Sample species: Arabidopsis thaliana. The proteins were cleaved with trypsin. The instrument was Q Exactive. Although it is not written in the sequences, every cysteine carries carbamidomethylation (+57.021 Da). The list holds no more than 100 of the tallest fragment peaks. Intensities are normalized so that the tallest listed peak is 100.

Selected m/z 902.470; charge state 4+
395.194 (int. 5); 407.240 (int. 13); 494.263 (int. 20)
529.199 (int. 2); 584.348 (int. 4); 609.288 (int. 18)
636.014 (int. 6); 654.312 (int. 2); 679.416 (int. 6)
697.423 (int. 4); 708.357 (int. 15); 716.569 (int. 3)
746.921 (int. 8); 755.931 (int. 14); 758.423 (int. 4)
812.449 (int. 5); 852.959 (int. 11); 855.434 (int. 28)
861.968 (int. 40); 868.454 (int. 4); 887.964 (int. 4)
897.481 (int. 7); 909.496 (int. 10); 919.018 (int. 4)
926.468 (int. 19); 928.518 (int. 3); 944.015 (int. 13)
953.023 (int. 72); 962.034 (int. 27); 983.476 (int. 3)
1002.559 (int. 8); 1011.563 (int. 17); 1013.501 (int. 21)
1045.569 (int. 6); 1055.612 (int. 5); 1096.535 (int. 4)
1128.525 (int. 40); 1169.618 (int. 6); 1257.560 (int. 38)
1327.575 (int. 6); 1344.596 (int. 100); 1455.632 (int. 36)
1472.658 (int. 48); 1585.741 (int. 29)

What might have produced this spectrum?
EIKVNITEKPIASSPDLSVLQSEDSAFVDSPYK
Confidence: 99%
Close rivals: none in contention

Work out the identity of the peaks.
y4 494.26, y5 609.29, y6 708.36, y7 855.43, y8 926.47, y9 1013.50, y10 1128.53, y11 1257.56, y12 1344.60, y13 1472.66, y14 1585.74, b5 584.35, b6 697.42, b9 1055.61, b14 2+ 755.93, b16 2+ 861.97, b18 2+ 962.03, b19 2+ 1011.56, y12-NH3 1327.58, y13-NH3 1455.63, b6-H2O 679.42, b8-H2O 909.50, b14-H2O 2+ 746.92, b16-H2O 2+ 852.96, b18-H2O 2+ 953.02, b19-H2O 2+ 1002.56